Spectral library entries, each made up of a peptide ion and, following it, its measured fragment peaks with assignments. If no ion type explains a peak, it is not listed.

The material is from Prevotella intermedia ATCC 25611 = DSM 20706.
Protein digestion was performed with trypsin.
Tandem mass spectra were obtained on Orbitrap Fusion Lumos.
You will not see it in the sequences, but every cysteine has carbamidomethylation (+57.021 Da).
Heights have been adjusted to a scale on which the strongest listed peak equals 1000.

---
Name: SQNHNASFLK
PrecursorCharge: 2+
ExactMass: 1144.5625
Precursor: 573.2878
data:
  84.081: 187  # imm K-NH3
  86.096: 451  # imm L/I
  101.071: 140  # imm Q
  110.071: 277  # imm H
  120.080: 268  # imm F
  129.102: 922  # y(1)-H2O
  130.086: 427  # y(1)-NH3
  147.113: 1000  # y(1)
  198.088: 95  # b(2)-H2O
  216.098: 413  # b(2)
  242.185: 134  # y(2)-H2O
  260.197: 299  # y(2)
  465.743: 236  # y(8)^2
  467.198: 151  # b(4)
  521.264: 210  # y(9)-NH3^2
  564.777: 439  # prec-NH3^2
  581.243: 176  # b(5)
  652.279: 258  # b(6)
  679.379: 257  # y(6)
  721.302: 137  # b(7)-H2O
  739.310: 189  # b(7)
  816.437: 424  # y(7)
  858.386: 127  # a(8)
  868.373: 438  # b(8)-H2O
  886.379: 377  # b(8)
  930.477: 448  # y(8)
  999.468: 287  # b(9)
Confidence: 99%